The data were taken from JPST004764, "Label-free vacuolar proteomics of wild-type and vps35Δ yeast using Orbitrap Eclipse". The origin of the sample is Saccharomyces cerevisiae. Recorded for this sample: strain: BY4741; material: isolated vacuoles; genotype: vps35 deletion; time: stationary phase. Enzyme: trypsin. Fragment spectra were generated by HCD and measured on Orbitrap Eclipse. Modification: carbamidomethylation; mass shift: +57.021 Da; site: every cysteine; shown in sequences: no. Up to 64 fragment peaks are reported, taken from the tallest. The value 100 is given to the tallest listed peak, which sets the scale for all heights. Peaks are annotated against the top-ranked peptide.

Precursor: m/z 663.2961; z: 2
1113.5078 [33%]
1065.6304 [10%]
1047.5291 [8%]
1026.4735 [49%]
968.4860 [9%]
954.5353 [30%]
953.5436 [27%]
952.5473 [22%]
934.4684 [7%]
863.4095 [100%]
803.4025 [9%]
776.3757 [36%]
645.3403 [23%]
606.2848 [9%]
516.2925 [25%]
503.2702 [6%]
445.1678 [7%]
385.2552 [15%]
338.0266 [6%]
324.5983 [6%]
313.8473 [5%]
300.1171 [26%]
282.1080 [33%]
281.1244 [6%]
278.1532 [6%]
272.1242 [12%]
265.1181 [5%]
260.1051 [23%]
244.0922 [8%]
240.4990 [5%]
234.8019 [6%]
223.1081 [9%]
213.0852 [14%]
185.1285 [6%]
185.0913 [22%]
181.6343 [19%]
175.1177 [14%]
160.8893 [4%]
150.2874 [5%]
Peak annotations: 175.1177 = y1 +R, 385.2552 = y3 +PI, 516.2925 = y4 +M, 645.3403 = y5 +E, 776.3757 = y6 +M, 863.4095 = y7 +S, 1026.4735 = y8 +Y, 1113.5078 = y9 +S, 213.0852 = b2 +DP, 300.1171 = b3 +S, 282.1080 = b3-H2O, 445.1678 = b4-H2O, 185.0913 = a2, 272.1242 = a3
Peptide matches:
#1 DPSYSMEMPIR - very strong, 99%
Calculated mass: 1324.5792 Da
Error: -1.1 ppm
Intensity explained: 61%
Cleavages seen: 8 of 10
Protein's organism: Saccharomyces cerevisiae
Residues whose order the peaks leave open: D1-P2, P9-I10